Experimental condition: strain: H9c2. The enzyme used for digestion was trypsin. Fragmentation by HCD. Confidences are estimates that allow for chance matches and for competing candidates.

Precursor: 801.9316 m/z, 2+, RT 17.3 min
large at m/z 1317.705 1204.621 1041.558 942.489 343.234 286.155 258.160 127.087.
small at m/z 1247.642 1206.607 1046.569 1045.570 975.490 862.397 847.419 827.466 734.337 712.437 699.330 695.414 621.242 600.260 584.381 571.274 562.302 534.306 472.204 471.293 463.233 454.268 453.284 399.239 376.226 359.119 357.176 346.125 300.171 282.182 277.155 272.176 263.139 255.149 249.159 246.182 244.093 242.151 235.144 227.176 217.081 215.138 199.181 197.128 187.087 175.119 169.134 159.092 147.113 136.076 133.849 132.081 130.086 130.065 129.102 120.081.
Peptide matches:
* VWLYVDDQLQPVK (confident, 99%)
Chemical formula: C76H115N17O21 | Calculated monoisotopic mass: 1601.8453 Da | Error: +2.1 ppm | Backbone bonds with an ion: 11 of 12 | Residues whose order the peaks leave open: V1-W2
Peak assignments: y1-H2O at 129.102; y1-NH3 at 130.086; imm Y at 136.076; y1 at 147.113; imm W at 159.092; PV-CO internal at 169.134; PV internal at 197.128; YV-CO internal at 235.144; QL internal at 242.151; DQ internal at 244.093; y2 at 246.182; LY-CO internal at 249.159; a2 at 258.160; YV internal at 263.139; WL-CO internal at 272.176; LY internal at 277.155; b2 at 286.155; WL internal at 300.171; y3 at 343.234; DQL internal at 357.176; DDQ internal at 359.119; LYV internal at 376.226; b3 at 399.239; y4-H2O at 453.284; y4-NH3 at 454.268; y8-NH3++ at 463.233; y4 at 471.293; DDQL internal at 472.204; a4 at 534.306; b4 at 562.302; y5 at 584.381; y6-NH3 at 695.414; y6 at 712.437; y7 at 827.466; y8 at 942.489; y9 at 1041.558; y10 at 1204.621; y11 at 1317.705